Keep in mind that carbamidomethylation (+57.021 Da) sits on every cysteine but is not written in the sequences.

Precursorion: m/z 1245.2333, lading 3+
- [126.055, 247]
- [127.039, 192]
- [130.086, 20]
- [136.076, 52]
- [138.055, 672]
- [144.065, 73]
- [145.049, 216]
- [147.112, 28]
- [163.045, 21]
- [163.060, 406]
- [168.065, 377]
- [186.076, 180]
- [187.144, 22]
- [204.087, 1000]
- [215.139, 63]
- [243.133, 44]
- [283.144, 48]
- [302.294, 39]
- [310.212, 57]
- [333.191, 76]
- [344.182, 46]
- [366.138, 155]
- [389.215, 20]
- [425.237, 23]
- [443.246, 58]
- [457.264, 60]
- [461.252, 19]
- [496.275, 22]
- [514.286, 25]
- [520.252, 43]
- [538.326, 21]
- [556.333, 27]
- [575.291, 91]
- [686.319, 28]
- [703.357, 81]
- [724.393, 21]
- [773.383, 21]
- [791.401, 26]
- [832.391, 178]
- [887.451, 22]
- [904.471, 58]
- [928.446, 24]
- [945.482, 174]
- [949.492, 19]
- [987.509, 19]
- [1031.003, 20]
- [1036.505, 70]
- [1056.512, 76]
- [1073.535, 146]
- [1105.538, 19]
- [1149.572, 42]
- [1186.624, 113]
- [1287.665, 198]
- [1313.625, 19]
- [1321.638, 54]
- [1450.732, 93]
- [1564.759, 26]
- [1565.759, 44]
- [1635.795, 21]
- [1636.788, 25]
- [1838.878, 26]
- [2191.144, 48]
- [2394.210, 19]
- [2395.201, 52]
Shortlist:
  ITIEVAN(+1540.53)YTLQLEQNQWK at M+2 (0.90)
Formula: C157H251N27O76 | Monoisotopic mass: 3730.6606 Da | Explained intensity: 74% | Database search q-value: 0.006 | Protein match: Mucin-2 (Fcgbpl1, E9PVG8) | Position in protein: 893-910
Peak labels: 130.086 y1-NH3+, 136.076 imm. Y, 138.055 HexNAc fragment, 144.065 HexNAc fragment, 147.112 y1+, 168.065 HexNAc-2H2O, 186.076 HexNAc-H2O, 187.144 a2+, 204.087 HexNAc, 215.139 b2+, 243.133 int IE, 310.212 b3-H2O+, 333.191 y2+, 344.182 int TIE, 366.138 HexHexNAc, 443.246 int TIEV, 457.264 b4+, 461.252 y3+, 538.326 b5-H2O+, 556.333 b5+, 575.291 y4+, 686.319 y5-NH3+, 703.357 y5+, 724.393 b7-NH3+, 832.391 y6+, 887.451 b8-NH3+, 904.471 b8+, 928.446 y7-NH3+, 945.482 y7+, 987.509 b9-H2O+, 1031.003 y17-NH3++, 1056.512 y8-NH3+, 1073.535 y8+, 1186.624 y9+, 1287.665 y10+, 1450.732 y11+, 1564.759 y12+, 1565.759 y12+ M+1, 1635.795 y13+, 1636.788 y13+ M+1, 2191.144 Y0+, 2394.210 Y1+, 2395.201 Y1+ M+1

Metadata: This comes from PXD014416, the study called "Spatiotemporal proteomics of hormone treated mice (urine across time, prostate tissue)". Organism of origin: Mus musculus. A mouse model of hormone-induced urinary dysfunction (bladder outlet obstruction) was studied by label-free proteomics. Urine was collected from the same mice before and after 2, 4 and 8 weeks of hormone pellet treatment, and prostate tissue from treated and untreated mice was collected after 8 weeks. The sample: material: prostate; treatment: untreated; time: 8 weeks. Digestion enzyme: trypsin. Measured on Q Exactive (HCD).